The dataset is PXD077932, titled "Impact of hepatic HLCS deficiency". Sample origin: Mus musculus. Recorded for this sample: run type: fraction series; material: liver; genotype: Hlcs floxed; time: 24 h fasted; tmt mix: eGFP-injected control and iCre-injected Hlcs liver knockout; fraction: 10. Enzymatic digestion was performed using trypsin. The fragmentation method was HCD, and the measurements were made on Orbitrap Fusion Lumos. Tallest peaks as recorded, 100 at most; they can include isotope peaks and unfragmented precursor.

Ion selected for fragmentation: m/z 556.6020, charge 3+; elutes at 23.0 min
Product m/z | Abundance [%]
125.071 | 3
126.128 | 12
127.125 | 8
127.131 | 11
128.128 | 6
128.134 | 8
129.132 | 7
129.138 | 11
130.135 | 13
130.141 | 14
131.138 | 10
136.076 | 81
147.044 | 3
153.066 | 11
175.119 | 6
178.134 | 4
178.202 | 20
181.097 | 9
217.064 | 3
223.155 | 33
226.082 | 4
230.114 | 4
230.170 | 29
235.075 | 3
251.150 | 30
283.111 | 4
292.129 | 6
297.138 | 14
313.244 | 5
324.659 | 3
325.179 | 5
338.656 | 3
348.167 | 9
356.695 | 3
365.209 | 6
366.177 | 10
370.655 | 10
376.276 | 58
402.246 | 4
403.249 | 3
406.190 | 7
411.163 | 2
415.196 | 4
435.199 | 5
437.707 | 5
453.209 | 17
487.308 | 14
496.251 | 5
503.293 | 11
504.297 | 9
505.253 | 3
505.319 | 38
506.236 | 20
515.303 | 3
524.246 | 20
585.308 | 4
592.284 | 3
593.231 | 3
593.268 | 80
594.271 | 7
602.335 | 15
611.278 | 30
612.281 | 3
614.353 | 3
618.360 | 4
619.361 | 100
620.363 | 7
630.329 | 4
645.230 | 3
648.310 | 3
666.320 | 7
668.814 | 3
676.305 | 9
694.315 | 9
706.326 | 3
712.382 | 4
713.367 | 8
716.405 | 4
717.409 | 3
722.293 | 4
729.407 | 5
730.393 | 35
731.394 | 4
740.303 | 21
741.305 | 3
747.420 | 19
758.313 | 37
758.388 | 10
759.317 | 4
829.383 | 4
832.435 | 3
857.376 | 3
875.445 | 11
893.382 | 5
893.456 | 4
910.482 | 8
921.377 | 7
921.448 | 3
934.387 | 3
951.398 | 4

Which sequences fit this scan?
#1 HIDSASM(ox)YQNEK(tmt) | 99%

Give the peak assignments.
y1 376.276
y2 505.319
y3 619.361
y4 747.420
y5 910.482
b2 251.150
b3 366.177
b4 453.209
b5 524.246
b6 611.278
b7 758.313
b8 921.377
y2-H2O 487.308
y3-NH3 602.335
y4-H2O 729.407
y4-NH3 730.393
y4-H2O^2 365.209
y5-NH3 893.456
b3-H2O 348.167
b4-H2O 435.199
b5-H2O 506.236
b6-H2O 593.268
b6-H2O^2 297.138
b7-CH4SO 694.315
b7-H2O 740.303
b7-H2O^2 370.655
b8-CH4SO 857.376
a2 223.155
a5 496.251
a8 893.382
SM(ox)-H2O internal 217.064
SM(ox) internal 235.075
YQ internal 292.129
imm. Y 136.076
whole tag 230.170
reporter 126.128
reporter 127.125
reporter 127.131
reporter 128.128
reporter 128.134
reporter 129.132
reporter 129.138
reporter 130.135
reporter 130.141
reporter 131.138
b6-H2O isotope 594.271
b6 isotope 612.281
y3 isotope 620.363
y4-NH3 isotope 731.394
b7-H2O isotope 741.305
b7 isotope 759.317

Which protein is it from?
Estradiol 17 beta-dehydrogenase 5 (Akr1c6, P70694), residues 48 to 59.